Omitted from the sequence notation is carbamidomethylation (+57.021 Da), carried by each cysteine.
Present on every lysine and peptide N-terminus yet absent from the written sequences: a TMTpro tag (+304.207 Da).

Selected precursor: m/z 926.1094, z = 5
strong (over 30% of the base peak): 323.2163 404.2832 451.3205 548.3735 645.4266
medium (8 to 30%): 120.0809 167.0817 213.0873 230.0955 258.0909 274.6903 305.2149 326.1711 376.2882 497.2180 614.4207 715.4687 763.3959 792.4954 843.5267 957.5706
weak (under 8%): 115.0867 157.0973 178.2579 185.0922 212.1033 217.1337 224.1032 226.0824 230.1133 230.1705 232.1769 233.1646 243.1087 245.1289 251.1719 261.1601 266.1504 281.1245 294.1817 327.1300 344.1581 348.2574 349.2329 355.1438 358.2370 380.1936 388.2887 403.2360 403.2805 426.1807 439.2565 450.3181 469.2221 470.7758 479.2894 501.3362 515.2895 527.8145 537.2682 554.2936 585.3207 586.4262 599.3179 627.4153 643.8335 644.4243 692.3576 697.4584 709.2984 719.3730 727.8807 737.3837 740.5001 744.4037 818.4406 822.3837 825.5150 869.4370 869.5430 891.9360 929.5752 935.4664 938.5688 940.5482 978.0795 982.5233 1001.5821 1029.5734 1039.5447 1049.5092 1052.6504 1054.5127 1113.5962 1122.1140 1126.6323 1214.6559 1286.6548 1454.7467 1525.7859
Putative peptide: VPITQNPCPPLKECPPCAAPDLLGGPSVFIFPPK
Assignment confidence: strong
Runners-up: none in contention
Theoretical neutral mass: 4625.5034 Da | Explained intensity: 76% | Precursor neutral mass: 4625.511 Da | Order not fixed by the main ion series: P7-C8, P9-C14, P15-V28, F29-I30
Fragment matches: {"immonium F": 120.0809, "internal-PS-CO": 157.0973, "internal-PS-H2O": 167.0817, "internal-PS": 185.0922, "internal-NP": 212.1033, "internal-PD": 213.0873, "internal-FP-CO": 217.1337, "internal-PC-CO": 230.0955, "internal-TQ": 230.1133, "internal-FI-CO": 233.1646, "internal-QN": 243.1087, "internal-FP": 245.1289, "internal-PC": 258.0909, "internal-FI": 261.1601, "y2^2+": 274.6903, "tag ion": 305.2149, "y3^2+": 323.2163, "internal-PDL": 326.1711, "internal-TQN": 344.1581, "internal-PCP": 355.1438, "a1": 376.2882, "b1": 404.2832, "internal-PPCA": 426.1807, "internal-PDLL": 439.2565, "y1": 451.3205, "internal-PPCAA": 497.2180, "b2": 501.3362, "y2": 548.3735, "internal-PITQN": 554.2936, "a3": 586.4262, "b3": 614.4207, "y3-H2O": 627.4153, "y3": 645.4266, "b4-H2O": 697.4584, "b4": 715.4687, "internal-PPLK": 740.5001, "y4": 792.4954, "b5-H2O": 825.5150, "b5": 843.5267, "internal-PPLKE": 869.5430, "a6": 929.5752, "b6-NH3": 940.5482, "b6": 957.5706, "internal-PPLKEC": 1029.5734, "y6": 1052.6504, "b14-NH3^2+": 1113.5962, "b14^2+": 1122.1140, "b8": 1214.6559}

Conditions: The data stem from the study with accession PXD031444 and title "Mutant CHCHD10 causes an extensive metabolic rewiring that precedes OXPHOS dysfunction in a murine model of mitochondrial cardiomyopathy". Sample: Mus musculus. The sample: material: heart. The digest was prepared with trypsin. For these measurements the instrument was Orbitrap Fusion Lumos and fragmentation was done by HCD.